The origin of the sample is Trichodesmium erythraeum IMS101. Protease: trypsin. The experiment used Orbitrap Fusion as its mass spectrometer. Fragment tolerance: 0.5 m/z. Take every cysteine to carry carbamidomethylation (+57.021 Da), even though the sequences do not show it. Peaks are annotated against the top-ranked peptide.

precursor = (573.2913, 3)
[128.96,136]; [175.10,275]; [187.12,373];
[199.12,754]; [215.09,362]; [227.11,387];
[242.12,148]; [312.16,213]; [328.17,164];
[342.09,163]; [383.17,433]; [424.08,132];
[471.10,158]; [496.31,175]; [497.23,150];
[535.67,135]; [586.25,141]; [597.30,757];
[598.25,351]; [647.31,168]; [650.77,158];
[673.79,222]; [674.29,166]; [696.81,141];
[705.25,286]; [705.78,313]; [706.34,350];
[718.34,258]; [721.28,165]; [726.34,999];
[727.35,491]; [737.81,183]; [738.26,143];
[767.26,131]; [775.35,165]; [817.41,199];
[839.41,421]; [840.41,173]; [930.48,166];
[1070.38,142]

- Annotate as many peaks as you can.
  175.10,y1
199.12,a2
227.11,b2
312.16,y2
383.17,y3
496.31,y4
535.67,y13+++
597.30,y5
598.25,y5 isotope
673.79,y11-NH3++ or y11-H2O++
726.34,y6
727.35,y6 isotope
737.81,y12-NH3++ or y12-H2O++
839.41,y7
840.41,y7 isotope

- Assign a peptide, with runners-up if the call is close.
  ILQTEM[Oxidation]M[Oxidation]IETLAHR
Estimated confidence: 99%

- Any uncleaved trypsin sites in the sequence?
  None.